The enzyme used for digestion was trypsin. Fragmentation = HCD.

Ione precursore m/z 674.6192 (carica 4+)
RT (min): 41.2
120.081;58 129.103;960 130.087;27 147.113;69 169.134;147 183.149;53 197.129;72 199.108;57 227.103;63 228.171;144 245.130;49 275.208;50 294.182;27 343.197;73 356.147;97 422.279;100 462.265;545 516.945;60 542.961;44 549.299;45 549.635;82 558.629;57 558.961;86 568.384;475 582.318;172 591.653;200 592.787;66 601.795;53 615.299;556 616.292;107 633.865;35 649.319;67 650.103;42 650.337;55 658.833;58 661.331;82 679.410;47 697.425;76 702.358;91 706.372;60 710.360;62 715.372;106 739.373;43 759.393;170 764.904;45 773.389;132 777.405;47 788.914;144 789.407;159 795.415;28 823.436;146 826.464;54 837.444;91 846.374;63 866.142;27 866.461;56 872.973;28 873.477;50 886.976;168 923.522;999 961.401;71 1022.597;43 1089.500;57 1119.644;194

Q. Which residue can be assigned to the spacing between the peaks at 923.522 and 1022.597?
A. The residue mass of valine (V) is 99.068, which matches the gap of 99.075.

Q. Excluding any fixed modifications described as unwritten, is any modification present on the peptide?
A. Negative.

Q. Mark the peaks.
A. 147.113 [y1], 275.208 [y2], 568.384 [y5], 697.425 [y6], 826.464 [y7], 923.522 [y8], 462.265 [y8^2], 1022.597 [y9], 1119.644 [y10], 633.865 [y11^2], 823.436 [y22^3], 866.142 [y23^3], 228.171 [b2], 343.197 [b3], 658.833 [b12^2], 715.372 [b13^2], 788.914 [b14^2], 837.444 [b15^2], 558.629 [b15^3], 886.976 [b16^2], 591.653 [b16^3], 129.103 [y1-18], 130.087 [y1-17], 679.410 [y6-18], 759.393 [b7-17], 706.372 [b13-18^2], 169.134 [PV-28 internal], 197.129 [PV internal], 199.108 [PE-28 internal], 227.103 [PE internal], 245.130 [FP internal], 294.182 [PVP internal], 356.147 [PEE internal], 422.279 [PPVK internal], 649.319 [PVPEEP internal], 120.081 [imm F], 558.961 [b15^3 isotope]

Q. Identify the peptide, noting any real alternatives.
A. VKDGGYRPAEDKIFPVPEEPPVKK (very strong)

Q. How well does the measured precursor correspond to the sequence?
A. Since the calculated m/z is 674.6168, the error works out to +3.6 ppm.

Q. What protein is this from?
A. E3 SUMO-protein ligase ZBED1 (ZBED1, O96006), residues 508 to 531.

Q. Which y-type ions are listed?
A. y1, y2, y5, y6, y7, y8, y9, y10, y11, y22 and y23.